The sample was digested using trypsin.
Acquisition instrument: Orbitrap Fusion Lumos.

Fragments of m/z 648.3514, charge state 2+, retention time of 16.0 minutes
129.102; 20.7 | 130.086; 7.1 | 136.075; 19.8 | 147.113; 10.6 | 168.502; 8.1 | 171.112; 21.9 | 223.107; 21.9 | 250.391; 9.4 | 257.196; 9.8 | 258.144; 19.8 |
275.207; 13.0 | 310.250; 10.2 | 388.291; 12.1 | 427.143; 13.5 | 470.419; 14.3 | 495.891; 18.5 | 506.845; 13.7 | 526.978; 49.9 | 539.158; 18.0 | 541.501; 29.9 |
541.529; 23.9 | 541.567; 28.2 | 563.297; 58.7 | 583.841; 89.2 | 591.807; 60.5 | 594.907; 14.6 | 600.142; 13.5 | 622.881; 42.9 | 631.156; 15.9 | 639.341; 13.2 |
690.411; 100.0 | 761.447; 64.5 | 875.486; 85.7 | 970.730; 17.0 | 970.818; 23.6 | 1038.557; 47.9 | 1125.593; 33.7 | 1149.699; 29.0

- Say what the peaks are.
  147.113 (y1 +K) | 275.207 (y2 +K) | 388.291 (y3 +L) | 690.411 (y6 +SSQ) | 761.447 (y7 +A) | 875.486 (y8 +N) | 1038.557 (y9 +Y) | 1125.593 (y10 +S) | 563.297 (y10^2+) | 591.807 (y11^2+ +G) | 171.112 (b2 +LG) | 258.144 (b3 +S) | 129.102 (y1-H2O) | 130.086 (y1-NH3) | 257.196 (y2-H2O) | 639.341 (prec-H2O^2+) | 136.075 (imm(Y))

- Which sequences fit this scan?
  #1 LGSYNASSQLKK	firm

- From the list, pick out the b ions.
  b2 and b3.

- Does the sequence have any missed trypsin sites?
  1 missed, following K11.